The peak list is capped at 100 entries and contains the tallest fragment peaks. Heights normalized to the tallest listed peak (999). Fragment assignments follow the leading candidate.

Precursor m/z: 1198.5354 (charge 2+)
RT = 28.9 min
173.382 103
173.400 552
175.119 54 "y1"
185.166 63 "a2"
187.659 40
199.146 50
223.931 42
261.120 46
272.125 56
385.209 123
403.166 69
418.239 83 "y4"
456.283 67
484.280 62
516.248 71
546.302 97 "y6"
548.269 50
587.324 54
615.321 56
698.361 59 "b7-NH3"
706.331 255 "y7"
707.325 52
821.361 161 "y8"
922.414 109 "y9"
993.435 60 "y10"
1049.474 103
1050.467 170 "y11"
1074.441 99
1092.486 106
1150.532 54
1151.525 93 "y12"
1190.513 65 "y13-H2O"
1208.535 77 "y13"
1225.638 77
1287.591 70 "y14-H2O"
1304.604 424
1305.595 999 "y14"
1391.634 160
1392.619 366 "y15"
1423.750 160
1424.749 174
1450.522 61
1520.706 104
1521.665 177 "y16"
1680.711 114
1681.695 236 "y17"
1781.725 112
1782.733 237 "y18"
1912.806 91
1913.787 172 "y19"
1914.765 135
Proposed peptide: LVNGVMTC[Carbamidomethyl]ESPGTGATN[Deamidated]C[Carbamidomethyl]GAGVSR 99%
Modified residues: carbamidomethylation on C8, deamidation on N17 and carbamidomethylation on C18 | Formula: C94H158N30O37S3 | Monoisotopic mass: 2395.0566 Da | Mass error: -0.2 ppm | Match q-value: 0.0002 | Organism: Ferrimicrobium acidiphilum | Order not shown by the fragments: L1-V5, G19-A20, G21-S23

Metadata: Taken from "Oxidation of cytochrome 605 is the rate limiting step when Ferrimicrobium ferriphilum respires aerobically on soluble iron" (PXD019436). Taxonomy: Ferrimicrobium acidiphilum DSM 19497. Cleaved with trypsin. Fragmentation was carried out by HCD, with Orbitrap Fusion as the instrument.